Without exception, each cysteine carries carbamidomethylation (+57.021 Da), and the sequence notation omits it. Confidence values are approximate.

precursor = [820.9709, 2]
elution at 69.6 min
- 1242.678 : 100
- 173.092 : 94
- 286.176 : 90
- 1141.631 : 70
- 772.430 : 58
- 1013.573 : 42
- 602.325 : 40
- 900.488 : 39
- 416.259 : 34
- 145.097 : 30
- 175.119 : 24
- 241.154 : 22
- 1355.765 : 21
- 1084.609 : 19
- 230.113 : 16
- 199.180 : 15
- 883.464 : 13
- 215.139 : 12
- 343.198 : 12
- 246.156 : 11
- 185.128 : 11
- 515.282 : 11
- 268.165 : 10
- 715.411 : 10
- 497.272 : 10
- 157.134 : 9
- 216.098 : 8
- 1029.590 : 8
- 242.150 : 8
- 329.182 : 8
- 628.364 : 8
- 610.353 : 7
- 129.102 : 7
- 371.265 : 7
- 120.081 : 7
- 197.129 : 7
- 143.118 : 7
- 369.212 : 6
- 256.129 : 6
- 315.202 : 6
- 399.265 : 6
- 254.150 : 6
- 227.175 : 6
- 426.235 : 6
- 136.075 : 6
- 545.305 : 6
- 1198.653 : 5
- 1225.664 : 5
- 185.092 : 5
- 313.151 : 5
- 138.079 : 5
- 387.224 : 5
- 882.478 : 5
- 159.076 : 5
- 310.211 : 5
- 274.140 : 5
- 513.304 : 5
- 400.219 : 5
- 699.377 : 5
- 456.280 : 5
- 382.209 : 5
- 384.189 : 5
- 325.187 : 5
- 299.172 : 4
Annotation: y1 +R (175.119), y2 +A (246.156), y4 +GI (416.259), y5 +E (545.305), y6 +G (602.325), y7 +I (715.411), y8 +G (772.430), y9 +Q (900.488), y10 +L (1013.573), y11 +A (1084.609), y12 +G (1141.631), y13 +T (1242.678), y14 +I (1355.765), b2 +TA (173.092), b3 +L (286.176), b7 (628.364), y9-H2O (882.478), y9-NH3 (883.464), b3-H2O (268.165), b7-H2O (610.353), a2 (145.097), AL-CO internal (157.134), TG internal (159.076), AL internal (185.128), IT-H2O internal (197.129), LI-CO internal (199.180), IT internal (215.139), LI internal (227.175), TGA internal (230.113), LQ internal (242.150), LQG internal (299.172), ITGA internal (343.198)
Rank 1: TALITGALQGIGEGIAR
P(correct): 99%
Could also be: nothing close
Modified residues: none | Precursor mass error: +0.9 ppm | Share of listed intensity explained: 80% | Source protein: Oxidoreductase UcpA (ucpA, Q8XBJ4) | Location: 8-24 | Precursor neutral mass: 1639.927 Da

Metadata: The sample was sourced from Escherichia coli. Protein cleavage by trypsin. Which instrument and fragmentation? Q Exactive and HCD.